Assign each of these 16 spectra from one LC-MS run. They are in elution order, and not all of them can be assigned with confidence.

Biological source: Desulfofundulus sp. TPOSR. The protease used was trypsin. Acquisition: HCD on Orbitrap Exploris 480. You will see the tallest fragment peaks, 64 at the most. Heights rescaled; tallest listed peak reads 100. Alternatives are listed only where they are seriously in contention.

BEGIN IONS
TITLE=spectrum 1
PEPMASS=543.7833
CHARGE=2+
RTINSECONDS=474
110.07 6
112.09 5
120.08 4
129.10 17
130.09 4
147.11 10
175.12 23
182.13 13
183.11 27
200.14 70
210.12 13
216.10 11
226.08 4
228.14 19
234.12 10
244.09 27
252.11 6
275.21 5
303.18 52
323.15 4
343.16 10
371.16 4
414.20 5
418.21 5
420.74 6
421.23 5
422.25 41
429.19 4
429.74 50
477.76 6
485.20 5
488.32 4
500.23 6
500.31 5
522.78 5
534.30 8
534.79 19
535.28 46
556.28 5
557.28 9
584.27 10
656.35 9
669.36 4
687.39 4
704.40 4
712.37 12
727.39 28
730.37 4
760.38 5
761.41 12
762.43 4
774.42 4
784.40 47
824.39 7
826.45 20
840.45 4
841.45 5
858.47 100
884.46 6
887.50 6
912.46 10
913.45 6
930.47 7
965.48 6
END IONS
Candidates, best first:
* NEVAVRDGAR | moderate
Measured neutral mass: 1085.552 Da
Explained peaks:
y3	303.18
b7	784.40
precursor-17^2+	535.28
y8^2+	422.25
y7-17	727.39
b2	244.09
y1	175.12
y8-17	826.45
a2	216.10
b9	912.46
b3	343.16
y6-17	656.35
y5-17	557.28
b8-17	824.39
a9	884.46
y9-18^2+	477.76
imm(R-17)	112.09
b4	414.20
y4	418.21
b2-18	226.08

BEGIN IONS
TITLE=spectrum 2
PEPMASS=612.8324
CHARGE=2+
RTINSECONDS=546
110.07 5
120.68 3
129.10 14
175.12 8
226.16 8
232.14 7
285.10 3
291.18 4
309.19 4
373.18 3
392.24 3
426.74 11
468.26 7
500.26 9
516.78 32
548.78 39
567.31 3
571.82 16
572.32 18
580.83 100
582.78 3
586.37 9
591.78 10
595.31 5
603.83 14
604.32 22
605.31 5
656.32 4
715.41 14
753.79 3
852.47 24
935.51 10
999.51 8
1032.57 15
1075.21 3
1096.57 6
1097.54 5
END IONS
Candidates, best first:
* KPQHSPLFDR | low
Measured neutral mass: 1223.650 Da
Explained peaks:
y9^2+	548.78
precursor-17^2+	604.32
precursor-18^2+	603.83
b8	935.51
y8^2+	500.26
b2	226.16
y1	175.12
y8	999.51
b8^2+	468.26
y9	1096.57
imm(H)	110.07

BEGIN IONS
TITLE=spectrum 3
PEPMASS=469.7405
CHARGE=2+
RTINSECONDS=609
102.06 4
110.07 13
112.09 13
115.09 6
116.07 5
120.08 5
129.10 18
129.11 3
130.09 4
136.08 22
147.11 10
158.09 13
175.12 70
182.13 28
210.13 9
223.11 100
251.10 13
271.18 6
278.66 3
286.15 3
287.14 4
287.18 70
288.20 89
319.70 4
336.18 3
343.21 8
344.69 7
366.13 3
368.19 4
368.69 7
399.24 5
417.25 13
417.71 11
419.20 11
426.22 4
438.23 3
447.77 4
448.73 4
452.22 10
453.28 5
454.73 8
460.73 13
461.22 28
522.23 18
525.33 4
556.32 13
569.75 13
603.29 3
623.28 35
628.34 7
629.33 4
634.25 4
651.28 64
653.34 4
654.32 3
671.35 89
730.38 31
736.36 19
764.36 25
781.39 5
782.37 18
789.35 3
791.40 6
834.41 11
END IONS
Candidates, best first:
* SYDRELR | high
Formula: C39H63N13O14; Cleavages seen: 5 of 6; Measured neutral mass: 937.466 Da
Explained peaks:
a2	223.11
y5-17	671.35
y2	288.20
y1	175.12
y4^2+	287.18
b5	651.28
a5	623.28
precursor-17^2+	461.22
b6	764.36
imm(Y)	136.08
a6	736.36
b4	522.23
precursor-18^2+	460.73
y3	417.25
y1-17	158.09
b2	251.10
imm(R-17)	112.09
y4-17	556.32
y6-17^2+	417.71
y6-17	834.41
y5^2+	344.69
y2-17	271.18
y3-18	399.24
imm(E)	102.06
b5-17	634.25
b3	366.13
y4-17^2+	278.66
y5-17^2+	336.18
imm(R)	129.11
int(RE)	286.15

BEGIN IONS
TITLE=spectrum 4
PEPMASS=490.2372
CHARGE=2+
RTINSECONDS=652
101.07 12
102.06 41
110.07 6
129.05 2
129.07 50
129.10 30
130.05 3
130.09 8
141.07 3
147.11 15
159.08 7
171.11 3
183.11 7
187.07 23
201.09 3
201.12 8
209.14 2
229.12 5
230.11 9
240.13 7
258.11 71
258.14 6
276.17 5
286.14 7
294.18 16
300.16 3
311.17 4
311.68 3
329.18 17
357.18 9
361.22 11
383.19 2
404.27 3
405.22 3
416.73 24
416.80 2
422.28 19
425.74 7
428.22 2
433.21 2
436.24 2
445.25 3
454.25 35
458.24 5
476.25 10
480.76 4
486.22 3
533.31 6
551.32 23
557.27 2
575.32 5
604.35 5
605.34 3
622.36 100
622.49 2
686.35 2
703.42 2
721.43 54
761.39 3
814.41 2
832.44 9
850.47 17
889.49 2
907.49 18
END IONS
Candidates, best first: no peptide assigned
Measured neutral mass: 978.460 Da
Some peaks fit a peptide that may have been co-isolated: AGEVAEKFK [z=2] - b2 129.07, y1 147.11, b3 258.11, y2 294.18, b4 357.18, y3 422.28, y4 551.32, y5 622.36, y6 721.43, y7 850.47, y8 907.49

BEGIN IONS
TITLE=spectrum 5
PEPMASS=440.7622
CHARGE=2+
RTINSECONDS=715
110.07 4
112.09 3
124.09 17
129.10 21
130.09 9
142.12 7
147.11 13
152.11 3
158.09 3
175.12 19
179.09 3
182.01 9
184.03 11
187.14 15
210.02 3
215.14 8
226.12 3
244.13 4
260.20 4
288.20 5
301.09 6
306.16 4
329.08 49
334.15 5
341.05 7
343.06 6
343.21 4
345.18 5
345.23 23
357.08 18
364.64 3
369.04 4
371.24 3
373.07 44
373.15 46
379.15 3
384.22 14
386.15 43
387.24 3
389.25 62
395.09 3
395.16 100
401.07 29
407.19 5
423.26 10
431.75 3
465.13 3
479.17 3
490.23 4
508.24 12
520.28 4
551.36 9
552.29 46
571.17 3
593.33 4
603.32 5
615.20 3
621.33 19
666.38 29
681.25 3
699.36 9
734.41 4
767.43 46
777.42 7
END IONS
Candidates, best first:
* LTDKYIK | high
Formula: C41H69N9O12; Cleavages seen: 6 of 6; Measured neutral mass: 879.510 Da
Explained peaks:
y6	767.43
y5	666.38
y1-18	129.10
b5	621.33
a2	187.14
y6^2+	384.22
y1	147.11
int(TDKY)	508.24
y3	423.26
y1-17	130.09
y4	551.36
b2	215.14
int(DKY)	407.19
int(TDK)	345.18
y2	260.20
a5	593.33
b6	734.41
int(DKYI)	520.28
precursor-18^2+	431.75

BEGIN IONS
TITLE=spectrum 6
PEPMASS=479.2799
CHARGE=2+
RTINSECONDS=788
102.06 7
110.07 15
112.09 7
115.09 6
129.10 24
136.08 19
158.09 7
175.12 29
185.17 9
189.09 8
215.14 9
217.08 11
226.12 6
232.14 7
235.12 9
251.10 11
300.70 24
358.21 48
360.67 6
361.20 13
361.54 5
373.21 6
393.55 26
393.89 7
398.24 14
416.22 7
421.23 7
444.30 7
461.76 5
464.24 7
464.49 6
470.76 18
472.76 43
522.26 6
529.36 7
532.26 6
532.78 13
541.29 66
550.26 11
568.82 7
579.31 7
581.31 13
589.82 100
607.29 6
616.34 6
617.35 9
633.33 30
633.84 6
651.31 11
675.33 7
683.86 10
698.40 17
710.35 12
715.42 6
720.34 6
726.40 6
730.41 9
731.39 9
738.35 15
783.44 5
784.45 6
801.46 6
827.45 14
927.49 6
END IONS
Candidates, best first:
* LEDRLVGR | moderate
Measured neutral mass: 956.545 Da
Explained peaks:
y6^2+	358.21
y1	175.12
y5^2+	300.70
precursor-17^2+	470.76
y6-17	698.40
y7-17	827.45
a2	215.14
y4	444.30
imm(R-17)	112.09
y2	232.14
imm(E)	102.06
y1-17	158.09
b6	726.40
y6	715.42
b7	783.44

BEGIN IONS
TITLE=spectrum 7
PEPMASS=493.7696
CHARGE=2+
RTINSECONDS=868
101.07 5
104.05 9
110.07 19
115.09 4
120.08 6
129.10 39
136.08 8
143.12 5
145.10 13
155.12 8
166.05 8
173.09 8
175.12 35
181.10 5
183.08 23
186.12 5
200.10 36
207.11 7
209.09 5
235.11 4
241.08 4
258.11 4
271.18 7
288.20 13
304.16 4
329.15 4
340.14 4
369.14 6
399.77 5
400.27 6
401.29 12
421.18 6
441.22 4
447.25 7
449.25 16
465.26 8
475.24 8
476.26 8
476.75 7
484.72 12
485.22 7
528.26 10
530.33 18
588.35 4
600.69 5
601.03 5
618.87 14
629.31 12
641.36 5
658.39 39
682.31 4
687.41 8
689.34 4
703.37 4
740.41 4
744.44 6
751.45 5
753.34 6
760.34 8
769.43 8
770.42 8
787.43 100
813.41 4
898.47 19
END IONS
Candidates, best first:
* AQEQEILR | high
Formula: C41H71N13O15; Cleavages seen: 6 of 7; Measured neutral mass: 985.525 Da
Explained peaks:
y6	787.43
y5	658.39
b2	200.10
y1	175.12
b2-17	183.08
y7-17	898.47
y4	530.33
y7-18^2+	449.25
y2	288.20
y3	401.29
y6-18	769.43
y2-17	271.18
imm(Q)	101.07
y5-17	641.36
int(QE)	258.11
b3	329.15
b6-17	682.31

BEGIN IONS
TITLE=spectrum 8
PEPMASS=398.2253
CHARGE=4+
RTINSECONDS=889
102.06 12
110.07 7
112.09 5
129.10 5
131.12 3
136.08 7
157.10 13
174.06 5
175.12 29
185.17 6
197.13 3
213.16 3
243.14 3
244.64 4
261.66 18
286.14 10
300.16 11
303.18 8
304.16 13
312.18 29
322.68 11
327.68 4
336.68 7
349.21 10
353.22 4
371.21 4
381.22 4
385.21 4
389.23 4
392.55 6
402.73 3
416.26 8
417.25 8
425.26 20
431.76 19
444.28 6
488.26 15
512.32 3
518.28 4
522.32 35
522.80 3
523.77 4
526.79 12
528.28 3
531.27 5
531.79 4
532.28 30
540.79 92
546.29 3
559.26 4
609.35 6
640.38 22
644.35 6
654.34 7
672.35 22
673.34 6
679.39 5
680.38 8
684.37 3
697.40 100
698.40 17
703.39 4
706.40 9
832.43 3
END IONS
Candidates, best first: unassigned
Measured neutral mass: 1588.872 Da

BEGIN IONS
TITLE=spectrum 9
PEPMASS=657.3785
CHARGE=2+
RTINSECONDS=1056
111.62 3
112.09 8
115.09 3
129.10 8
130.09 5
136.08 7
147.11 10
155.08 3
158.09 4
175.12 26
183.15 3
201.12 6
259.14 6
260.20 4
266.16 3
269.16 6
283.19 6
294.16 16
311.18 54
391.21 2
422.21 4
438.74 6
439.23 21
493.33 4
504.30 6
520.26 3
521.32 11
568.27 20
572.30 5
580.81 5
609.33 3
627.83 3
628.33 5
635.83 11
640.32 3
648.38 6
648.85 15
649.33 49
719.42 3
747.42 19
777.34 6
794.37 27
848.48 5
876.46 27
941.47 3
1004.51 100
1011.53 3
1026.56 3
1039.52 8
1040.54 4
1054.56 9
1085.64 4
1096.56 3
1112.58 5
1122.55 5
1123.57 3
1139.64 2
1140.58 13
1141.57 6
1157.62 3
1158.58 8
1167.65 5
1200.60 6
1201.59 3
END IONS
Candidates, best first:
* EVEAVREQLIK | low
Measured neutral mass: 1312.742 Da
Explained peaks:
y1	147.11
b9	1054.56
imm(R-17)	112.09
y1-18	129.10
precursor-18^2+	648.38
a2	201.12
b10	1167.65
y1-17	130.09
y9	1085.64
y2	260.20
b8	941.47
a10	1139.64

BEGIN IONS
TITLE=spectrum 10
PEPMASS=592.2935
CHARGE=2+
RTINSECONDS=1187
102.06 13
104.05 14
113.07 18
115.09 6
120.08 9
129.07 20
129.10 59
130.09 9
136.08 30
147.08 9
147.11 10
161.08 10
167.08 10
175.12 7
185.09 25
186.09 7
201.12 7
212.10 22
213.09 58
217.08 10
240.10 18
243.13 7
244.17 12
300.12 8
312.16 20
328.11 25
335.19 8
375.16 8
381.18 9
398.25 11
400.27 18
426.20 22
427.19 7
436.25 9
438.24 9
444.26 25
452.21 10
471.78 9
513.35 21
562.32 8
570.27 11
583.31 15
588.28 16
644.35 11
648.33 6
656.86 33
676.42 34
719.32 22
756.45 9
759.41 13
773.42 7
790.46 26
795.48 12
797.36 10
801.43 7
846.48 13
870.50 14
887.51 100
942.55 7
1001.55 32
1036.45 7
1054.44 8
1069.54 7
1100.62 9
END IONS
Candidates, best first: unidentified
Measured neutral mass: 1182.572 Da

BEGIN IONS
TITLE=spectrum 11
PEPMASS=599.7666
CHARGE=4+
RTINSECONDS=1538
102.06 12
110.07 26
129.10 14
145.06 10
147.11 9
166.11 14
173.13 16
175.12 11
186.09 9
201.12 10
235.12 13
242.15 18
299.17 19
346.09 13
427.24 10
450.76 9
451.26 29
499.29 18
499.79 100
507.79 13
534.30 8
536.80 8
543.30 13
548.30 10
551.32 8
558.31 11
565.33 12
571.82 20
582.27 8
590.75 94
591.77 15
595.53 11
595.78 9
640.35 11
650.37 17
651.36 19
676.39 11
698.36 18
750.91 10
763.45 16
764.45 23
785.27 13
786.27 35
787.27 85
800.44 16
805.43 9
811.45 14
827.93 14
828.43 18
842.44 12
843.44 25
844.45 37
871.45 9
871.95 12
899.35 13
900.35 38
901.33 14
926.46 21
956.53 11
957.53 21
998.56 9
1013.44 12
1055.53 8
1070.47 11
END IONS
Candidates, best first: unidentified
Measured neutral mass: 2395.037 Da

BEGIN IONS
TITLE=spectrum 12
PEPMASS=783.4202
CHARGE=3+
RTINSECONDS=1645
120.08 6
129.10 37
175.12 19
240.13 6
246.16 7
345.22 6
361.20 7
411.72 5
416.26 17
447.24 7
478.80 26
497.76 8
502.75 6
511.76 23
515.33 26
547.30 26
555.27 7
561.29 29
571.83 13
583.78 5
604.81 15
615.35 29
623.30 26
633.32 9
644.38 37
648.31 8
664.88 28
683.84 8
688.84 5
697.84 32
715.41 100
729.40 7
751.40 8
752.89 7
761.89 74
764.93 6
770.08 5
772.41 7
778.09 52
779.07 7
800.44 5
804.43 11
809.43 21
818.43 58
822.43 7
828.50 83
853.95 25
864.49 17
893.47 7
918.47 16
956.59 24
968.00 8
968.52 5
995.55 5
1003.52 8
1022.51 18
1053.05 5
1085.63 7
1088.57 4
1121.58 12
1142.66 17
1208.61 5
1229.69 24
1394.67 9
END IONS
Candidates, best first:
* SGRFDK[Acetyl]ASEVSGEKLAEVAVAR | high
Formula: C100H166N30O35; Cleavages seen: 14 of 21; Measured neutral mass: 2347.239 Da
Explained peaks:
y7	715.41
y8	828.50
y6	644.38
y12^2+	615.35
y13^2+	664.88
y5	515.33
b12-18^2+	623.30
y9^2+	478.80
y12	1229.69
y9	956.59
y1	175.12
y11	1142.66
y4	416.26
y11^2+	571.83
y2	246.16
y14^2+	729.40
y10	1085.63
int(GRF)	361.20
y3	345.22
imm(F)	120.08

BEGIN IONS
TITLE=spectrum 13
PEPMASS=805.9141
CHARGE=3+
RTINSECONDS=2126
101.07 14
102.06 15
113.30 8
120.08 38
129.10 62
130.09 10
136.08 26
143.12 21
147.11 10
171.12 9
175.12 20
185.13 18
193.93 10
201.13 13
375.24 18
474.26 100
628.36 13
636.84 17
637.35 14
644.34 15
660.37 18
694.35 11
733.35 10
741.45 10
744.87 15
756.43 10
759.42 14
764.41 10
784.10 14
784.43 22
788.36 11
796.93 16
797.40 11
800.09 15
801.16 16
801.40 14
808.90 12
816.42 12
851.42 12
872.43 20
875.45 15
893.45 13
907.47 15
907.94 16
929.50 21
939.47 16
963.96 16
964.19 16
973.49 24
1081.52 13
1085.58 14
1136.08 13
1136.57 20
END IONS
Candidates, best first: no confident match
Measured neutral mass: 2414.720 Da

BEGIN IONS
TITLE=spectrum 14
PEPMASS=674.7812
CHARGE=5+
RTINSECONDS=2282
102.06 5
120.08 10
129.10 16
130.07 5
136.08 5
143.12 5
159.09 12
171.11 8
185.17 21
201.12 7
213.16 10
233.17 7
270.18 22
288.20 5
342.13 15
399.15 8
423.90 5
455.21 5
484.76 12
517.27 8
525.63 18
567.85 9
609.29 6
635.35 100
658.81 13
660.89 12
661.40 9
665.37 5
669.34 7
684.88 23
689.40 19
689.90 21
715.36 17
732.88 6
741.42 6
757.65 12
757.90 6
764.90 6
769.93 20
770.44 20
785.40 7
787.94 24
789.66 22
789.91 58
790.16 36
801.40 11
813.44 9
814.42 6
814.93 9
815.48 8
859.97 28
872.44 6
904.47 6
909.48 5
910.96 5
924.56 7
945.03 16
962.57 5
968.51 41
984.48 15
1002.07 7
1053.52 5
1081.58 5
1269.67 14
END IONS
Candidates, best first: none found
Measured neutral mass: 3368.870 Da

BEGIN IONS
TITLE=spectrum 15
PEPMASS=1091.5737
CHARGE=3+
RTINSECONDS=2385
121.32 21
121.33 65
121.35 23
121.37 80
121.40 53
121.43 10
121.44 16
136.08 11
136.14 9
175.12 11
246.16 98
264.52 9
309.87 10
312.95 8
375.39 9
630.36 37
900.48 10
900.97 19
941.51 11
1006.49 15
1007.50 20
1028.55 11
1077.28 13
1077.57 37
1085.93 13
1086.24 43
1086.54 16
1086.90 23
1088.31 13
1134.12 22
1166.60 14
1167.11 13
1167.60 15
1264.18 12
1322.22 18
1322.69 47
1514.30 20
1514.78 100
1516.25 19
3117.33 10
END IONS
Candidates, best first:
* FTK[Acetyl]ETIEDLRGGLPAEAALYNPVDVLGDAR | low
Measured neutral mass: 3271.699 Da
Explained peaks:
y2	246.16
y6	630.36
y21^2+	1077.57
y22^2+	1134.12
b28^2+	1514.30
b16^2+ 13C	900.97
b8	1006.49
b21^2+	1166.60
y1	175.12
y9	941.51
imm(Y)	136.08
b16^2+	900.48

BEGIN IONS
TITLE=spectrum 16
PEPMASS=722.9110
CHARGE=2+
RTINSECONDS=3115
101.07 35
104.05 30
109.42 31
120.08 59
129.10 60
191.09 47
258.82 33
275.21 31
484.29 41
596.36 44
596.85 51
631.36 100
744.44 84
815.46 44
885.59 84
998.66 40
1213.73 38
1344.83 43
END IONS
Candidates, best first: no confident match
Measured neutral mass: 1443.807 Da